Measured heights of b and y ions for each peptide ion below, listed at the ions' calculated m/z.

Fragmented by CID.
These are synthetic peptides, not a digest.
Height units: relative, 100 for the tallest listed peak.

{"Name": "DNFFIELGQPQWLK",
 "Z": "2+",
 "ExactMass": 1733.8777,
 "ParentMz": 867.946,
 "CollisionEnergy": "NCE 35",
 "data": [[260.197, 2.00, "y(2)"], [377.146, 4.00, "b(3)"], [446.276, 10.00, "y(3)"], [524.214, 10.00, "b(4)"], [549.801, 1.00, "y(9)^2"], [574.335, 2.00, "y(4)"], [606.343, 2.00, "y(10)^2"], [637.298, 14.00, "b(5)"], [671.388, 100.00, "y(5)"], [679.877, 1.00, "y(11)^2"], [766.341, 12.00, "b(6)"], [799.446, 34.01, "y(6)"], [810.433, 5.00, "y(13)^2"], [856.468, 60.01, "y(7)"], [879.425, 16.00, "b(7)"], [936.446, 22.00, "b(8)"], [969.552, 16.00, "y(8)"], [1064.505, 54.98, "b(9)"], [1098.594, 33.01, "y(9)"], [1161.557, 2.00, "b(10)"], [1211.678, 13.00, "y(10)"], [1289.616, 10.00, "b(11)"], [1358.747, 7.00, "y(11)"], [1475.695, 16.00, "b(12)"], [1588.779, 11.00, "b(13)"]]}

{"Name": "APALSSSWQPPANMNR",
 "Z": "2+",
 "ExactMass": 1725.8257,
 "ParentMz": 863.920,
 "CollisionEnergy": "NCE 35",
 "data": [[420.202, 1.00, "y(3)"], [534.245, 3.00, "y(4)"], [614.314, 1.00, "b(7)"], [702.335, 5.00, "y(6)"], [744.357, 1.00, "y(13)^2"], [799.388, 100.00, "y(7)"], [800.394, 38.99, "b(8)"], [828.402, 2.00, "y(15)^2"], [927.447, 14.00, "y(8)"], [928.452, 50.00, "b(9)"], [1025.505, 2.00, "b(10)"], [1113.526, 6.00, "y(9)"], [1193.595, 2.00, "b(12)"], [1200.558, 4.00, "y(10)"], [1287.590, 5.00, "y(11)"], [1374.622, 4.00, "y(12)"]]}

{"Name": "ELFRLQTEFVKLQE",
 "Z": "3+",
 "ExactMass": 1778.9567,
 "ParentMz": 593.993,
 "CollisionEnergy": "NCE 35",
 "data": [[243.134, 4.48, "b(2)"], [259.153, 2.98, "y(4)^2"], [276.119, 2.98, "y(2)"], [308.687, 2.98, "y(5)^2"], [330.197, 2.98, "b(5)^2"], [382.221, 13.43, "y(6)^2"], [389.203, 4.48, "y(3)"], [390.202, 1.49, "b(3)"], [394.227, 4.48, "b(6)^2"], [444.751, 4.48, "b(7)^2"], [446.742, 10.45, "y(7)^2"], [497.266, 13.43, "y(8)^2"], [509.272, 17.91, "b(8)^2"], [517.298, 28.37, "y(4)"], [546.303, 7.46, "b(4)"], [561.295, 7.46, "y(9)^2"], [582.806, 100.00, "b(9)^2"], [616.366, 44.78, "y(5)"], [617.838, 19.40, "y(10)^2"], [632.340, 4.48, "b(10)^2"], [659.388, 4.48, "b(5)"], [695.888, 7.46, "y(11)^2"], [696.388, 8.95, "b(11)^2"], [752.930, 13.43, "b(12)^2"], [763.435, 80.62, "y(6)"], [769.422, 77.59, "y(12)^2"], [787.446, 4.48, "b(6)"], [816.959, 46.26, "b(13)^2"], [825.964, 1.49, "y(13)^2"], [888.494, 1.49, "b(7)"], [892.477, 14.93, "y(7)"], [993.525, 16.42, "y(8)"], [1017.536, 2.98, "b(8)"]]}

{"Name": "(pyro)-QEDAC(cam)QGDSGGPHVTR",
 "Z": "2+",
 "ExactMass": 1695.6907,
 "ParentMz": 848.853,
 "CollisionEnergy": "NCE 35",
 "data": [[241.082, 1.00, "b(2)"], [276.167, 15.00, "y(2)"], [356.109, 21.00, "b(3)"], [375.235, 15.00, "y(3)"], [405.714, 1.00, "y(8)^2"], [427.146, 25.00, "b(4)"], [512.294, 4.00, "y(4)"], [555.768, 3.00, "y(11)^2"], [587.177, 14.00, "b(5)"], [609.347, 30.00, "y(5)"], [635.783, 18.99, "y(12)^2"], [666.368, 21.00, "y(6)"], [671.302, 49.00, "y(13)^2"], [711.273, 2.00, "b(14)^2"], [715.235, 5.00, "b(6)"], [723.390, 30.00, "y(7)"], [728.815, 14.00, "y(14)^2"], [772.257, 14.00, "b(7)"], [793.337, 2.00, "y(15)^2"], [810.422, 100.00, "y(8)"], [887.284, 3.00, "b(8)"], [925.449, 21.00, "y(9)"], [974.316, 5.00, "b(9)"], [982.470, 75.00, "y(10)"], [1088.359, 2.00, "b(11)"], [1110.529, 29.00, "y(11)"], [1270.559, 4.00, "y(12)"], [1322.470, 17.00, "b(13)"], [1421.539, 30.00, "b(14)"], [1522.586, 9.00, "b(15)"]]}

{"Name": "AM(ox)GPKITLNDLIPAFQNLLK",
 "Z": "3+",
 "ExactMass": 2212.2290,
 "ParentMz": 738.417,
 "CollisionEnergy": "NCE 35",
 "data": [[465.774, 36.01, "y(8)^2"], [487.324, 2.00, "y(4)"], [522.316, 3.00, "y(9)^2"], [529.271, 3.00, "b(10)^2"], [585.813, 32.01, "b(11)^2"], [614.333, 2.00, "b(6)"], [615.382, 5.00, "y(5)"], [636.372, 1.00, "y(11)^2"], [642.355, 41.99, "b(12)^2"], [690.881, 3.00, "b(13)^2"], [693.393, 1.00, "y(12)^2"], [715.381, 3.00, "b(7)"], [726.400, 2.00, "b(14)^2"], [762.451, 5.00, "y(6)"], [799.934, 1.00, "b(15)^2"], [800.459, 1.00, "y(14)^2"], [833.488, 4.00, "y(7)"], [863.963, 2.00, "b(16)^2"], [930.541, 100.00, "y(8)"], [942.508, 2.00, "b(9)"], [969.575, 1.00, "y(17)^2"], [977.527, 4.00, "b(18)^2"], [998.086, 2.00, "y(18)^2"], [1034.069, 1.00, "b(19)^2"], [1043.625, 4.00, "y(9)"], [1057.535, 2.00, "b(10)"], [1170.619, 4.00, "b(11)"], [1283.703, 12.00, "b(12)"]]}

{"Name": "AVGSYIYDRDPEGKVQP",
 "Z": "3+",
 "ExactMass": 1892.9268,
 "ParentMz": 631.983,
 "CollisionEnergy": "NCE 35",
 "data": [[315.166, 1.00, "b(4)"], [478.230, 3.00, "b(5)"], [513.256, 3.00, "b(9)^2"], [528.314, 3.00, "y(5)"], [570.770, 10.00, "b(10)^2"], [591.314, 5.00, "b(6)"], [619.296, 1.00, "b(11)^2"], [652.318, 14.00, "y(11)^2"], [683.817, 1.00, "b(12)^2"], [708.859, 14.00, "y(12)^2"], [754.409, 9.00, "y(7)"], [776.376, 2.00, "b(14)^2"], [790.391, 22.00, "y(13)^2"], [825.910, 7.00, "b(15)^2"], [833.907, 7.00, "y(14)^2"], [862.418, 100.00, "y(15)^2"], [869.404, 2.00, "b(8)"], [889.939, 87.01, "b(16)^2"], [1140.532, 5.00, "b(10)"]]}

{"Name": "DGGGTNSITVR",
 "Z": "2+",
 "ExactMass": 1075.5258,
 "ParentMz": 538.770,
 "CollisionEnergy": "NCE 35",
 "data": [[175.119, 17.14, "y(1)"], [230.077, 5.71, "b(3)"], [274.187, 17.14, "y(2)"], [287.099, 11.43, "b(4)"], [375.235, 100.00, "y(3)"], [388.146, 20.00, "b(5)"], [395.725, 2.86, "y(7)^2"], [424.235, 5.71, "y(8)^2"], [452.746, 17.14, "y(9)^2"], [481.257, 11.43, "y(10)^2"], [488.319, 31.42, "y(4)"], [502.189, 14.28, "b(6)"], [575.351, 42.85, "y(5)"], [589.221, 8.57, "b(7)"], [689.394, 62.84, "y(6)"], [702.305, 28.56, "b(8)"], [790.442, 25.71, "y(7)"], [803.353, 8.57, "b(9)"], [847.463, 17.14, "y(8)"], [902.421, 14.28, "b(10)"], [904.485, 2.86, "y(9)"]]}

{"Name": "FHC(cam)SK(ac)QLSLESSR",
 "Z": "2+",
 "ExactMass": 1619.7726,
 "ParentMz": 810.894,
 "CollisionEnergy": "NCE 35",
 "data": [[285.135, 37.01, "b(2)"], [349.183, 12.00, "y(3)"], [396.217, 1.00, "y(7)^2"], [445.165, 18.01, "b(3)"], [460.246, 2.00, "y(8)^2"], [472.226, 1.00, "b(7)^2"], [478.226, 12.00, "y(4)"], [515.742, 1.00, "b(8)^2"], [532.197, 2.00, "b(4)"], [545.299, 2.00, "y(9)^2"], [572.284, 7.00, "b(9)^2"], [588.815, 2.00, "y(10)^2"], [591.310, 12.00, "y(5)"], [636.806, 1.00, "b(10)^2"], [668.830, 5.00, "y(11)^2"], [678.342, 31.01, "y(6)"], [680.322, 6.00, "b(11)^2"], [702.303, 14.00, "b(5)"], [723.838, 2.00, "b(12)^2"], [737.359, 37.99, "y(12)^2"], [791.426, 22.00, "y(7)"], [830.361, 16.00, "b(6)"], [919.484, 24.00, "y(8)"], [943.445, 25.00, "b(7)"], [1030.477, 6.00, "b(8)"], [1089.590, 12.00, "y(9)"], [1143.562, 10.00, "b(9)"], [1176.622, 36.01, "y(10)"], [1272.604, 25.00, "b(10)"], [1336.653, 100.00, "y(11)"], [1359.636, 1.00, "b(11)"], [1446.668, 2.00, "b(12)"]]}

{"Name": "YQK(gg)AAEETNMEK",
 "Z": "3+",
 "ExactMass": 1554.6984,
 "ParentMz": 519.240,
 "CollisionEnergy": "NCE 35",
 "data": [[147.113, 1.00, "y(1)"], [261.123, 2.00, "y(4)^2"], [267.637, 3.00, "b(3)^2"], [276.155, 15.00, "y(2)"], [292.129, 39.99, "b(2)"], [303.156, 8.00, "b(4)^2"], [311.647, 6.00, "y(5)^2"], [338.674, 22.00, "b(5)^2"], [376.168, 7.00, "y(6)^2"], [403.196, 52.00, "b(6)^2"], [407.196, 13.00, "y(3)"], [440.689, 16.00, "y(7)^2"], [467.717, 40.99, "b(7)^2"], [476.208, 15.00, "y(8)^2"], [511.727, 9.00, "y(9)^2"], [534.267, 11.00, "b(3)"], [575.262, 5.00, "b(9)^2"], [605.304, 26.00, "b(4)"], [622.286, 74.02, "y(5)"], [632.796, 100.00, "y(10)^2"], [640.782, 11.00, "b(10)^2"], [676.341, 31.01, "b(5)"], [696.825, 30.00, "y(11)^2"], [705.304, 21.00, "b(11)^2"], [751.329, 60.01, "y(6)"], [805.384, 16.00, "b(6)"], [880.372, 22.00, "y(7)"], [934.427, 5.00, "b(7)"], [951.409, 6.00, "y(8)"]]}

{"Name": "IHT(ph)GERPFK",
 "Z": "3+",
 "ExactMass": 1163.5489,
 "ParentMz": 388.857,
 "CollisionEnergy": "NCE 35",
 "data": [[147.113, 6.25, "y(1)"], [245.096, 2.08, "b(4)^2"], [251.150, 39.57, "b(2)"], [274.171, 12.50, "y(4)^2"], [294.181, 2.08, "y(2)"], [309.618, 1.04, "b(5)^2"], [338.692, 13.54, "y(5)^2"], [367.203, 36.47, "y(6)^2"], [432.164, 5.21, "b(3)"], [436.195, 2.08, "b(7)^2"], [457.710, 22.91, "y(7)^2"], [489.186, 2.08, "b(4)"], [509.729, 47.91, "b(8)^2"], [526.240, 100.00, "y(8)^2"], [547.335, 3.12, "y(4)"], [618.228, 3.12, "b(5)"], [733.399, 2.08, "y(6)"], [774.329, 1.04, "b(6)"]]}

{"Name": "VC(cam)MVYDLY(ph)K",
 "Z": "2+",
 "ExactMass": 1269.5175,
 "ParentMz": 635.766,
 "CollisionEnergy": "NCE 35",
 "data": [[260.106, 31.01, "b(2)"], [390.142, 4.00, "y(2)"], [391.147, 16.00, "b(3)"], [490.215, 8.00, "b(4)"], [503.227, 2.00, "y(3)"], [506.216, 8.00, "y(7)^2"], [586.232, 47.00, "y(8)^2"], [618.253, 25.00, "y(4)"], [781.317, 31.01, "y(5)"], [880.385, 37.99, "y(6)"], [881.390, 10.00, "b(7)"], [1011.426, 100.00, "y(7)"], [1124.419, 4.00, "b(8)"]]}

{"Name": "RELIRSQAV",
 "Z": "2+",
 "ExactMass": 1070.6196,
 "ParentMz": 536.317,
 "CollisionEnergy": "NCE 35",
 "data": [[189.123, 11.77, "y(2)"], [286.151, 29.42, "b(2)"], [334.714, 70.61, "b(5)^2"], [378.230, 35.30, "b(6)^2"], [399.235, 35.30, "b(3)"], [442.259, 88.23, "b(7)^2"], [512.319, 94.14, "b(4)"], [560.315, 17.65, "y(5)"], [668.420, 11.77, "b(5)"], [673.399, 29.42, "y(6)"], [755.452, 11.77, "b(6)"], [786.483, 100.00, "y(7)"], [915.526, 82.37, "y(8)"]]}